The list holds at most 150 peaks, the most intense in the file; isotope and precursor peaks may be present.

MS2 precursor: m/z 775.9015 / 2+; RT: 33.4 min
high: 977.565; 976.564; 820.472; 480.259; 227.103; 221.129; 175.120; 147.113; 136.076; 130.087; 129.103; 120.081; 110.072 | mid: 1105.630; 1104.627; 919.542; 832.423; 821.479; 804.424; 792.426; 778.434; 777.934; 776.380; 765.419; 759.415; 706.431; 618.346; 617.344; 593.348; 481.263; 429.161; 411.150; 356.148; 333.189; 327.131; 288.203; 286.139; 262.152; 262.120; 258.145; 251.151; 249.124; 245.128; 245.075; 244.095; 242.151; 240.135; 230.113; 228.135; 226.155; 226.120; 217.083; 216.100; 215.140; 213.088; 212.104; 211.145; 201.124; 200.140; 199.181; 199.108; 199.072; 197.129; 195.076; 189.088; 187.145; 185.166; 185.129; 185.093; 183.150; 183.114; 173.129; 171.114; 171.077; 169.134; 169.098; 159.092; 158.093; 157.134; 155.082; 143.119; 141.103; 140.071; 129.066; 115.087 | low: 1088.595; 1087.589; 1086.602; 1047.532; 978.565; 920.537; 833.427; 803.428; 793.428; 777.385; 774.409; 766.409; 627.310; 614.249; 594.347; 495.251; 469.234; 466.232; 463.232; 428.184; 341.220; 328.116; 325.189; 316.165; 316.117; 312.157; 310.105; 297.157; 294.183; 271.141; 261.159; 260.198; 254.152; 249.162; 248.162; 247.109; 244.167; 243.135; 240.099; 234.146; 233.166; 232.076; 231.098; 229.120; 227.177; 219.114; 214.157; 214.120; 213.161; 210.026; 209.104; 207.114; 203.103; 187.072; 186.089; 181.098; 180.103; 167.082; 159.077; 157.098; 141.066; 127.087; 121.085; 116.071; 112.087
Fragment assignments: 175.120 -> y1 +R, 262.152 -> y2 +S, 333.189 -> y3 +A, 480.259 -> y4 +F, 593.348 -> y5 +L, 706.431 -> y6 +L, 820.472 -> y7 +N, 919.542 -> y8 +V, 976.564 -> y9 +G, 1104.627 -> y10 +Q, 231.098 -> b2 +ET, 158.093 -> y1-17, 245.128 -> y2-17, 316.165 -> y3-17, 463.232 -> y4-17, 1086.602 -> y10-18, 1087.589 -> y10-17, 213.088 -> b2-18, 328.116 -> b3-18, 429.161 -> b4-18, 614.249 -> b6-18, 203.103 -> a2, 271.141 -> int(GVN), 341.220 -> int(NLL), 112.087 -> R-17 immonium, 120.081 -> F immonium, 121.085 -> F immonium+i, 481.263 -> y4+i, 594.347 -> y5+i, 821.479 -> y7+i, 920.537 -> y8+i, 977.565 -> y9+i, 978.565 -> y9+2i, 1088.595 -> y10-17+i, 1105.630 -> y10+i
Best hit: ETDTQGVNLLFASR
Reliability: near certain
Modified residues: none; Formula: C66H107N19O24; Intensity explained: 29%; Bond coverage: 11 of 13; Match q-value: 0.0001; Taxon: Cavia porcellus; Neutral mass: 1549.788 Da; Order not shown by the fragments: E1-T2, D3-T4

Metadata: The study's record names Rattus norvegicus and Cavia porcellus. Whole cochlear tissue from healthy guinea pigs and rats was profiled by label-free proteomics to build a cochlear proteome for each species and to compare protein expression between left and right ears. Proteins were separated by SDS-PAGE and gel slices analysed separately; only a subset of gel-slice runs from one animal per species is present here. Conditions of this sample: run type: fraction series; material: cochlea (whole tissue); health: healthy; extract: SDS-PAGE in-gel trypsin digest; fraction: gel slice 4. Proteins were digested with trypsin. Spectra were acquired by HCD fragmentation; the instrument was Q Exactive.